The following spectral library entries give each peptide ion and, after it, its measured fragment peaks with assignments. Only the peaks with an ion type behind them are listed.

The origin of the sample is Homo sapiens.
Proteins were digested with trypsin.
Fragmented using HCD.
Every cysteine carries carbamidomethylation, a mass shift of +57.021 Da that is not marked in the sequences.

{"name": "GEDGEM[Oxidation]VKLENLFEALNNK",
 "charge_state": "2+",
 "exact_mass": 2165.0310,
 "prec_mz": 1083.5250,
 "peakList": {"129.102": [0.25, "y1-H2O"],"130.086": [0.06, "y1-NH3"],"147.112": [0.11, "y1"],"187.070": [0.15, "b2"],"261.155": [0.38, "y2"],"302.098": [0.11, "b3"],"358.174": [0.12, "y3-NH3"],"375.198": [0.58, "y3"],"488.171": [0.11, "b5"],"488.289": [0.21, "y4"],"559.315": [0.26, "y5"],"734.272": [0.16, "b7"],"1051.519": [1.00, "precursor-CH4SO^2"],"1304.699": [0.27, "y11"],"1432.792": [0.33, "y12"]}}
Reliability: very high

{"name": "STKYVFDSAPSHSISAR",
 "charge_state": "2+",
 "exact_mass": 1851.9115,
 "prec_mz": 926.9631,
 "peakList": {"136.075": [0.04, "Y immonium"],"161.092": [0.03, "a2"],"175.119": [0.11, "y1"],"230.149": [0.04, "int(TK)"],"235.143": [0.03, "int(YV-CO)"],"246.152": [0.02, "y2"],"247.142": [0.05, "int(VF)"],"263.138": [0.09, "int(YV)"],"299.171": [0.12, "b3-H2O"],"317.182": [0.26, "b3"],"333.187": [0.13, "y3"],"391.232": [0.12, "int(KYV)"],"446.271": [0.04, "y4"],"452.251": [0.03, "a4"],"462.234": [0.29, "b4-H2O"],"480.245": [0.62, "b4"],"533.302": [0.13, "y5"],"551.314": [0.11, "a5"],"561.298": [0.04, "b5-H2O"],"579.314": [0.30, "b5"],"637.808": [0.03, "y12^2"],"670.360": [0.04, "y6"],"687.337": [0.02, "y13^2"],"726.369": [0.10, "b6"],"757.396": [0.03, "y7"],"768.872": [0.10, "y14^2"],"823.388": [0.03, "b7-H2O"],"832.925": [0.17, "y15^2"],"837.426": [0.04, "y8-NH3"],"841.394": [0.10, "b7"],"854.445": [1.00, "y8"],"883.430": [0.03, "y16^2"],"917.946": [0.13, "precursor-H2O^2"],"999.469": [0.04, "b9"],"1012.513": [0.70, "y10"],"1127.544": [0.55, "y11"],"1274.610": [1.00, "y12"],"1373.684": [0.47, "y13"],"1536.746": [0.32, "y14"]}}
Reliability: very high